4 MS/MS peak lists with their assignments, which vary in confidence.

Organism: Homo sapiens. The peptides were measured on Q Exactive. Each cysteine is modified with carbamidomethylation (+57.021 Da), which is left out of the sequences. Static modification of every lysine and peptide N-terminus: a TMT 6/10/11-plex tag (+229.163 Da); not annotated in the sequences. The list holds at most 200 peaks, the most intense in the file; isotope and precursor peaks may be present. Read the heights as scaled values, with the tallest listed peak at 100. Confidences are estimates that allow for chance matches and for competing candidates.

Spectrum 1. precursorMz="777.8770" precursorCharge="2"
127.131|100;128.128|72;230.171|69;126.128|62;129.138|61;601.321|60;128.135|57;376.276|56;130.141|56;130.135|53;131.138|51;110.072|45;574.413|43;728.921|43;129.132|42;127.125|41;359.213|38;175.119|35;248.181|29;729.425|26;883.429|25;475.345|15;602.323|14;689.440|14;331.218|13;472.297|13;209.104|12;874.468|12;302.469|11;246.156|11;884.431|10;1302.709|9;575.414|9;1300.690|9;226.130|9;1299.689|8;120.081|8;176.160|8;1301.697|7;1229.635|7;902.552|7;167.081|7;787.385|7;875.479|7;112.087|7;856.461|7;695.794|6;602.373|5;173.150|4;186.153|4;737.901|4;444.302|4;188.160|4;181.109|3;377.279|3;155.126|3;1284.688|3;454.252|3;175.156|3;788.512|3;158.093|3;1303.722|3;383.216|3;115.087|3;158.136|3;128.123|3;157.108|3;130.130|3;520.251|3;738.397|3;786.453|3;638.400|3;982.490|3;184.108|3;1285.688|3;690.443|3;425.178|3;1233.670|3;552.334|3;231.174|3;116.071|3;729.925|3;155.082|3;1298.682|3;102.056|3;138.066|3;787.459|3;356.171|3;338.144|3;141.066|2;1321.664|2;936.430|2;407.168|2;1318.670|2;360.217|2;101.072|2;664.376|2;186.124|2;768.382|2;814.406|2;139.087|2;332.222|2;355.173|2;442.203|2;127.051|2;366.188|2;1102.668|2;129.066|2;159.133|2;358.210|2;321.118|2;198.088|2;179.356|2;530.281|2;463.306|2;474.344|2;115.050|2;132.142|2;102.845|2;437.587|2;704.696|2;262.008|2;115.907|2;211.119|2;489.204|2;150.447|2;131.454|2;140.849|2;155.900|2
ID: not identified

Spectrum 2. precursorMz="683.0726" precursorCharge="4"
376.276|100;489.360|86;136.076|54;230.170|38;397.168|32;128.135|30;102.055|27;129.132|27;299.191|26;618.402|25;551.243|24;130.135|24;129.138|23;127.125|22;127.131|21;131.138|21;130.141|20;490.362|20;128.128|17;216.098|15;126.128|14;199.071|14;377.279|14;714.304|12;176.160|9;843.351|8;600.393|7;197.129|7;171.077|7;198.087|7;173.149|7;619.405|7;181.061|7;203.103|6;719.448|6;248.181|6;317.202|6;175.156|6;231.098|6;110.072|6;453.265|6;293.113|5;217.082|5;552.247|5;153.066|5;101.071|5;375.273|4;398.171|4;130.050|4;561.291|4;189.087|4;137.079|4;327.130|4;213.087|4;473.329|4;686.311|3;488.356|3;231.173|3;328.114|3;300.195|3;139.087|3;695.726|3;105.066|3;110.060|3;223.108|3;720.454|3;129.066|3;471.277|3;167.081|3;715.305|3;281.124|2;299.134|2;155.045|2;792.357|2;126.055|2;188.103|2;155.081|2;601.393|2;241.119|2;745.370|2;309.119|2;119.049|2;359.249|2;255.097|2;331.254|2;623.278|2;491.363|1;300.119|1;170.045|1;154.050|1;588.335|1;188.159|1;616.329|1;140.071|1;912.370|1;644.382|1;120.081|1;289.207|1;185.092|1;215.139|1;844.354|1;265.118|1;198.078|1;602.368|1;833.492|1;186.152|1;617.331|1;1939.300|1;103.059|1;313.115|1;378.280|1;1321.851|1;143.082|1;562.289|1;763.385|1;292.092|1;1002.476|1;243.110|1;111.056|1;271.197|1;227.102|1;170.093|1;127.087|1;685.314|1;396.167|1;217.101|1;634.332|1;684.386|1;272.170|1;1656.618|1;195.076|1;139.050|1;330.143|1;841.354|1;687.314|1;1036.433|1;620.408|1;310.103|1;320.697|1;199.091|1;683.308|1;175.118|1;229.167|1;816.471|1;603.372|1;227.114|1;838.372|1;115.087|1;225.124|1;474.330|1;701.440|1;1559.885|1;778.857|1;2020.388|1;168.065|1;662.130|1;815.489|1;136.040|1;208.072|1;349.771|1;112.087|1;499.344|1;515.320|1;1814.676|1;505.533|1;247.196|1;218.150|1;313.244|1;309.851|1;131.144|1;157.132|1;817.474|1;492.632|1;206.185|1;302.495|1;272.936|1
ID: S[Phospho]PGYESESSRYESQNTELK
Chance of being right: 99%
Runners-up: none
PTMs: phosphorylation on S1; Protein's organism: Homo sapiens
Peak annotations:
y1 376.276
y2 489.360
y3 618.402
y4 719.448
y5 833.492
b1 397.168
b3 551.243
b4 714.304
b5 843.351
b12++ 841.354
y1-NH3 359.249
y3-H2O 600.393
y4-H2O 701.440
y5-H2O 815.489
y5-NH3 816.471
b3-H3PO4 453.265
b4-H3PO4 616.329
b5-H3PO4 745.370
b6-H2O 912.370
b12-H3PO4++ 792.357
a4 686.311
internal PG-CO 127.087
internal PG 155.081
internal SQ-CO 188.103
internal ES-CO 189.087
internal SQ-H2O 198.087
internal ES-H2O 199.071
internal TE-CO 203.103
internal TE-H2O 213.087
internal SQ 216.098
internal ES 217.082
internal TE 231.098
internal QN 243.110
internal YE-CO 265.118
internal YE 293.113
internal SQN 330.143
immonium Q 101.071
immonium E 102.055
immonium R-NH3 112.087
immonium Y 136.076
whole tag 230.170
reporter ion 126.128
reporter ion 127.125
reporter ion 127.131
reporter ion 128.128
reporter ion 128.135
reporter ion 129.132
reporter ion 129.138
reporter ion 130.135
reporter ion 130.141
reporter ion 131.138
reporter ion 131.144
immonium E isotope 103.059
immonium Y isotope 137.079
internal SQ-H2O isotope 199.091
internal SQ isotope 217.101
whole tag isotope 231.173
y1 isotope 377.279
y1 2nd isotope 378.280
b1 isotope 398.171
y2 isotope 490.362
y2 2nd isotope 491.363
b3 isotope 552.247
y3-H2O isotope 601.393
b4-H3PO4 isotope 617.331
y3 isotope 619.405
y3 2nd isotope 620.408
a4 isotope 687.314
b4 isotope 715.305
y4 isotope 720.454
y5-NH3 isotope 817.474
b5 isotope 844.354

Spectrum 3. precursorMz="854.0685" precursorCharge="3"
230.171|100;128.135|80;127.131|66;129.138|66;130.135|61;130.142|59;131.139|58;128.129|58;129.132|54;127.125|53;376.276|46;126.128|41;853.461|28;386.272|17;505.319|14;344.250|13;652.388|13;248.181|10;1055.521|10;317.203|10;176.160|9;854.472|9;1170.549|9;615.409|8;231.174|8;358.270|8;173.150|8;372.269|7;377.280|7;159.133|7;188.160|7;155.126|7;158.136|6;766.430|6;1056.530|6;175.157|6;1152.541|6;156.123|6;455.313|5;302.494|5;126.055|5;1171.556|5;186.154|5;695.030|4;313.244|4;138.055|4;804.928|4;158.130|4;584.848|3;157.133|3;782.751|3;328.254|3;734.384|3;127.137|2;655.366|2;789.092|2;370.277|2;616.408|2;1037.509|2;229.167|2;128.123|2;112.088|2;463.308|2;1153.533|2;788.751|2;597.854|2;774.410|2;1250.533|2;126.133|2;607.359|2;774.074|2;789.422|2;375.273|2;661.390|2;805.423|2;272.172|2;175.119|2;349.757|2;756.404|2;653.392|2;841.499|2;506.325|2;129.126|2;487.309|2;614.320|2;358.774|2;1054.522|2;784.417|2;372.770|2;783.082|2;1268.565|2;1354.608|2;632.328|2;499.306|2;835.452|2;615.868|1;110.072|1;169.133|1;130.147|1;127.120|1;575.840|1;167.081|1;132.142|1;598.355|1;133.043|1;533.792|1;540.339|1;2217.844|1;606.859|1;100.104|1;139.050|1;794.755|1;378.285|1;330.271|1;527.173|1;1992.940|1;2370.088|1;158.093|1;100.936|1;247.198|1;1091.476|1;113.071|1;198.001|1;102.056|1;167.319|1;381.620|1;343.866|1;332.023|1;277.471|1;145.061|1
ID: RKPS[Phospho]TSDDSDS[Phospho]NFEK
Chance of being right: 50%
Runners-up: RKPS[Phospho]TSDDS[Phospho]DSNFEK 15%; RKPS[Phospho]TS[Phospho]DDSDSNFEK 15%
The site of the modification is ambiguous.
Protein's organism: Homo sapiens
Peak annotations under the best match:
y1 376.276
y2 505.319
y3 652.388
y4 766.430
b1 386.272
b2++ 372.269
y1-H2O 358.270
y2-H2O 487.309
y5-H3PO4 835.452
y7-H3PO4 1037.509
y8-H3PO4 1152.541
y10-H3PO4 1354.608
b7-H3PO4++ 606.859
immonium E 102.056
immonium R-NH3 112.088
whole tag 230.171
reporter ion 126.128
reporter ion 126.133
reporter ion 127.120
reporter ion 127.125
reporter ion 127.131
reporter ion 127.137
reporter ion 128.123
reporter ion 128.129
reporter ion 128.135
reporter ion 129.126
reporter ion 129.132
reporter ion 129.138
reporter ion 130.135
reporter ion 130.142
reporter ion 130.147
reporter ion 131.139
reporter ion isotope 132.142
whole tag isotope 231.174
b2++ isotope 372.770
y1 isotope 377.280
y1 2nd isotope 378.285
y2 isotope 506.325
y3 isotope 653.392
y8-H3PO4 isotope 1153.533

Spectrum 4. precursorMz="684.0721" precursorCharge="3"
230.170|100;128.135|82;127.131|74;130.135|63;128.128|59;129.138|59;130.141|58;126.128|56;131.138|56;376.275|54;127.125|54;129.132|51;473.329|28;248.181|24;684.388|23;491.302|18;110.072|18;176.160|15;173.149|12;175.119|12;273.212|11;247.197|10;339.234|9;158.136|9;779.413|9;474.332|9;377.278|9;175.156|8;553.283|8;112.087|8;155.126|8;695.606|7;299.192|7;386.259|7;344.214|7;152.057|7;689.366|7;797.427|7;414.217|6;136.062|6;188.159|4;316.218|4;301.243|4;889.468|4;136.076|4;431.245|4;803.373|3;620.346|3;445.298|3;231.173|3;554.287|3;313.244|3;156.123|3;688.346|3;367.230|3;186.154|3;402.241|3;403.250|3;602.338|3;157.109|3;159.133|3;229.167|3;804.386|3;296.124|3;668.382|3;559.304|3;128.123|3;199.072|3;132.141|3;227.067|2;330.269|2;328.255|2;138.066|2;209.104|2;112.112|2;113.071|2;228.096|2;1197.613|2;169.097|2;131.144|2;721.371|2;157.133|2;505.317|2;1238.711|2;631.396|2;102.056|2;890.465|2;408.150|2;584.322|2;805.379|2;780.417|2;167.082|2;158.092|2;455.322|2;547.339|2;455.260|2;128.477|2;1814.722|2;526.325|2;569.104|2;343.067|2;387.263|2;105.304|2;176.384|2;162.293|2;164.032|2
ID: unidentified